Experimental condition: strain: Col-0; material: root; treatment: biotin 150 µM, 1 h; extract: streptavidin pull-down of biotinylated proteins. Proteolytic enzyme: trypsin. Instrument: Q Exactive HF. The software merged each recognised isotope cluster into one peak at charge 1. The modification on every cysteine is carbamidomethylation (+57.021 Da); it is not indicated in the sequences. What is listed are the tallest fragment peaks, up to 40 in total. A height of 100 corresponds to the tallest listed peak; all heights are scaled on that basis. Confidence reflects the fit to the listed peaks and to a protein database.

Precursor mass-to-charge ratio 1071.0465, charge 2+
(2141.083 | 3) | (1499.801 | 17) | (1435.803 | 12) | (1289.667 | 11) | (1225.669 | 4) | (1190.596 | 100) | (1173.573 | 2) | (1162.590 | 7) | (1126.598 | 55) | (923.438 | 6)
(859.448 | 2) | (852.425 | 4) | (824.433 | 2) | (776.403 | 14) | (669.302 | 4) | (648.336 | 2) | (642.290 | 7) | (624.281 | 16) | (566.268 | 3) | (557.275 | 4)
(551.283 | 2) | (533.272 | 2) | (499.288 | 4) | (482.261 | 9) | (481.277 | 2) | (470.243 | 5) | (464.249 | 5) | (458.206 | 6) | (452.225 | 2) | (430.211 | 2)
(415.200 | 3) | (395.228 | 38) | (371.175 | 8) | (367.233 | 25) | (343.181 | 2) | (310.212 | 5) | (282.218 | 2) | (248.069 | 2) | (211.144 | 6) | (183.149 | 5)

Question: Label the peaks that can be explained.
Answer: y(3) +NYR at 452.225, y(4) +N at 566.268, y(6) +PI at 776.403, y(7) +M[Oxidation] at 923.438, y(10) +PGI at 1190.596, y(11) +V at 1289.667, y(13) +PI at 1499.801, b(4) at 395.228, b(5) +S at 482.261, b(6) +C at 642.290, b(8) +PI at 852.425, y(10)-CH4SO at 1126.598, y(10)-NH3 at 1173.573, y(11)-CH4SO at 1225.669, y(13)-CH4SO at 1435.803, b(5)-H2O at 464.249, b(6)-H2O at 624.281, a(4) at 367.233, a(8) at 824.433, precursor at 2141.083, int. PI-CO at 183.149, int. PI at 211.144, int. SC at 248.069, int. PIV at 310.212, int. CPI at 371.175, int. PGIM[Oxidation] at 415.200, int. ISCP at 458.206, int. CPIV at 470.243

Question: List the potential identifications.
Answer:
#1 [Gln->pyro-Glu]-QIGISCPIVPGIM[Oxidation]PINNYR: 0.99